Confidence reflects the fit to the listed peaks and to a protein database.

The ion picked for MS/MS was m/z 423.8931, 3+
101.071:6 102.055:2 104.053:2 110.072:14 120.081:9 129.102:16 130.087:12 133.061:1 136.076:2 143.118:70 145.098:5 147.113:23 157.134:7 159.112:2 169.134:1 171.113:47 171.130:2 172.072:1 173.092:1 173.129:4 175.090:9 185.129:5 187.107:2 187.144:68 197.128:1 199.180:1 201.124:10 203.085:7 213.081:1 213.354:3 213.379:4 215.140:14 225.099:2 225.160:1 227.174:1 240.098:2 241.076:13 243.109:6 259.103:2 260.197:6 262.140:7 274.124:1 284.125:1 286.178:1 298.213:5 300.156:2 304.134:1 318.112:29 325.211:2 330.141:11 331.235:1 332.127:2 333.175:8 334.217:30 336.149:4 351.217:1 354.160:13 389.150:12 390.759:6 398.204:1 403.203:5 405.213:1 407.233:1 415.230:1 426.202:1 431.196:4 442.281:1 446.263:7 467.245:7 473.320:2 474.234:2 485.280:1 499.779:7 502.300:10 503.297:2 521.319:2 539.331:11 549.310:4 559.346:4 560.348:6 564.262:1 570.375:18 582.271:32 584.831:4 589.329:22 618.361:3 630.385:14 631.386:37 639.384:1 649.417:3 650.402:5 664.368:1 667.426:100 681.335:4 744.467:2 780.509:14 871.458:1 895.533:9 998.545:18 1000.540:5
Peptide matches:
#1 HCILDVSGNAIK (99%)
Precursor mass error: +2.2 ppm; Share of listed intensity explained: 20%; Backbone bonds with an ion: 9 of 11; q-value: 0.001; Observed mass: 1268.657 Da
Peak annotations:
147.113 → y1 +K
260.197 → y2 +I
331.235 → y3 +A
502.300 → y5 +GN
589.329 → y6 +S
241.076 → b2 +HC
354.160 → b3 +I
467.245 → b4 +L
582.271 → b5 +D
681.335 → b6 +V
129.102 → y1-18
130.087 → y1-17
336.149 → b3-18
564.262 → b5-18
213.081 → a2
110.072 → imm(H)
Probable co-eluting peptide: TLAILADK (2+), giving b2 215.140, y2 262.140, b3 286.178, y3 333.175, y4 446.263, y5 559.346, y6 630.385

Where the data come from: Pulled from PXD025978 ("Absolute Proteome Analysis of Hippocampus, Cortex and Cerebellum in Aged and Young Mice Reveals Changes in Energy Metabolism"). The origin of the sample is Mus musculus. The sample: strain: C57BL/10J; extract: SDS lysate, MED FASP LysC and trypsin digest. Enzyme: trypsin. The fragmentation method was HCD, and the measurements were made on Q Exactive HF.